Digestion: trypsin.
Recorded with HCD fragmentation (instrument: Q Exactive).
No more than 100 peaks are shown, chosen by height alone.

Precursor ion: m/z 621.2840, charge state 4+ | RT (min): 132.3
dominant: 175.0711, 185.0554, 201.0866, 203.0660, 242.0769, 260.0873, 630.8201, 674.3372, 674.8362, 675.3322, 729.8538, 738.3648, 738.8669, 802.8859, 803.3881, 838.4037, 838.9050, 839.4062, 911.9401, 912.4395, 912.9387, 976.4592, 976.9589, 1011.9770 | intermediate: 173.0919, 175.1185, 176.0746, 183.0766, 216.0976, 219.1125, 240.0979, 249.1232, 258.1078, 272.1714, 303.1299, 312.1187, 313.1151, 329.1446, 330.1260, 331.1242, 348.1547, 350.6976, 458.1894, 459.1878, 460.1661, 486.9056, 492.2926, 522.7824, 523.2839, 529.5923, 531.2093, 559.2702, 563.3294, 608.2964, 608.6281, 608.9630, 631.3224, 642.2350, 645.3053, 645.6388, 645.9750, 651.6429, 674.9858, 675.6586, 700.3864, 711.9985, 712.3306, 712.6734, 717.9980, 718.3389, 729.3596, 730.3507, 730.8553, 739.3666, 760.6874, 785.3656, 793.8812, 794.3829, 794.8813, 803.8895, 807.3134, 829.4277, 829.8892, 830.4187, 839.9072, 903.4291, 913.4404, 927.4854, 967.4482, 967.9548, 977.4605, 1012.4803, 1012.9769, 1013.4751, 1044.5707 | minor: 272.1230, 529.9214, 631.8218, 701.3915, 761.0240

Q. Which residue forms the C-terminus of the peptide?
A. Arginine [R].

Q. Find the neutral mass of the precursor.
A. (m/z − 1.00728) × 4 = 2481.107 Da.

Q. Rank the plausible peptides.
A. DSGAEAEFAEQSSESKEHAGLFR - high, 99%

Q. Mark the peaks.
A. internal AE-CO 173.09; a(2) 175.07; y(1) 175.12; a(2) M+1 176.07; internal AE-H2O 183.08; b(2)-H2O 185.06; internal AE 201.09; b(2) 203.07; internal QS 216.10; internal FA 219.11; internal EQ-H2O 240.10; b(3)-H2O 242.08; internal EQ 258.11; b(3) 260.09; internal AEA 272.12; a(4) 303.13; b(4)-H2O 313.12; internal AEQ 329.14; b(4) 331.12; internal AEF 348.15; y(6) 2+ 350.70; b(5) 460.17; y(4) 492.29; y(9) 2+ 522.78; y(9) 2+ M+1 523.28; b(6) 531.21; y(15) 3+ 559.27; y(5) 563.33; y(16) 3+ 608.30; y(16) 3+ M+1 608.63; y(16) 3+ M+2 608.96; y(11) 2+ 630.82; y(11) 2+ M+1 631.32; y(11) 2+ M+2 631.82; b(7)-H2O 642.24; y(12) 2+ 674.34; y(12) 2+ M+1 674.84; y(18) 3+ 674.99; y(12) 2+ M+2 675.33; y(6) 700.39; y(6) M+1 701.39; y(19) 3+ 718.00; y(19) 3+ M+1 718.34; y(13)-H2O 2+ 729.36; y(13)-NH3 2+ 729.85; y(13)-NH3 2+ M+1 730.35; y(13)-NH3 2+ M+2 730.86; y(13) 2+ 738.36; y(13) 2+ M+1 738.87; y(13) 2+ M+2 739.37; y(21) 3+ 760.69; y(21) 3+ M+1 761.02; y(14)-H2O 2+ 793.88; y(14)-H2O 2+ M+1 794.38; y(14)-H2O 2+ M+2 794.88; y(14) 2+ 802.89; y(14) 2+ M+1 803.39; y(14) 2+ M+2 803.89; b(8) 807.31; y(7) 829.43; y(15)-NH3 2+ 829.89; y(15) 2+ 838.40; y(15) 2+ M+1 838.91; y(15) 2+ M+2 839.41; y(15) 2+ M+3 839.91; y(16)-NH3 2+ 903.43; y(16) 2+ 911.94; y(16) 2+ M+1 912.44; y(16) 2+ M+2 912.94; y(16) 2+ M+3 913.44; y(17)-H2O 2+ 967.45; y(17)-H2O 2+ M+1 967.95; y(17) 2+ 976.46; y(17) 2+ M+1 976.96; y(17) 2+ M+2 977.46; y(18) 2+ 1011.98; y(18) 2+ M+1 1012.48; y(18) 2+ M+2 1012.98; y(18) 2+ M+3 1013.48

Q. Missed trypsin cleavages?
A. Yes, 1; the enzyme did not cut after K16.